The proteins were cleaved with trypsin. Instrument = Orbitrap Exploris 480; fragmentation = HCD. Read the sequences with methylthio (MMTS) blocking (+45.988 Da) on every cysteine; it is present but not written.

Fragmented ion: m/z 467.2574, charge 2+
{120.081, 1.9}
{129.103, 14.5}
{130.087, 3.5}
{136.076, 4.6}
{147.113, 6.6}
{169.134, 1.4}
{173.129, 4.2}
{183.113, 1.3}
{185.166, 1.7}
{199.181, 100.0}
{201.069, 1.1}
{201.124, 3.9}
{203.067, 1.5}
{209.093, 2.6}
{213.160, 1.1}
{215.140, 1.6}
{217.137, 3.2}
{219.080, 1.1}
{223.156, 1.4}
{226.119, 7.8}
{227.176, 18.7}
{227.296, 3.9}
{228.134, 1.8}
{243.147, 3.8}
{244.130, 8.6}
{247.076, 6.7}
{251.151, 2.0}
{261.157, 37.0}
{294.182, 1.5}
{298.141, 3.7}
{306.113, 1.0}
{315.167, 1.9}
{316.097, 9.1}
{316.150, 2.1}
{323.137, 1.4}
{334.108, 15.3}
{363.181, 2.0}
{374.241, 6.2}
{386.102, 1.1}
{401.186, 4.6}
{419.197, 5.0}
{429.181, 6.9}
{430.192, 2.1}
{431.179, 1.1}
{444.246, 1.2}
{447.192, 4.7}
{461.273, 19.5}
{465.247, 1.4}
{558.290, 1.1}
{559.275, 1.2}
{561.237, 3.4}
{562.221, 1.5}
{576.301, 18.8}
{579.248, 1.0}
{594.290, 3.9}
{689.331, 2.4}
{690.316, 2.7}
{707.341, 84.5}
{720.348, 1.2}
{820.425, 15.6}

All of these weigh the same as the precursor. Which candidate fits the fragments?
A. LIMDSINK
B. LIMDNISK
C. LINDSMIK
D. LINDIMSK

The answer is A. The b and y ions that match come to 8 for A, 6 for B, 4 for C and 4 for D.

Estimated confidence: very strong
Interpreted peaks:
  147.11 y1
  261.16 y2
  374.24 y3
  461.27 y4
  576.30 y5
  707.34 y6
  820.43 y7
  227.18 b2
  129.10 y1-H2O
  130.09 y1-NH3
  243.15 y2-H2O
  244.13 y2-NH3
  444.25 y4-NH3
  558.29 y5-H2O
  559.28 y5-NH3
  689.33 y6-H2O
  690.32 y6-NH3
  199.18 a2
  173.13 int SI-CO
  183.11 int SI-H2O
  201.12 int SI
  203.07 int DS
  219.08 int MD-CO
  228.13 int IN
  247.08 int MD
  298.14 int DSI-H2O
  315.17 int SIN
  316.10 int MDS-H2O
  316.15 int DSI
  334.11 int MDS
  430.19 int DSIN
  447.19 int IMDS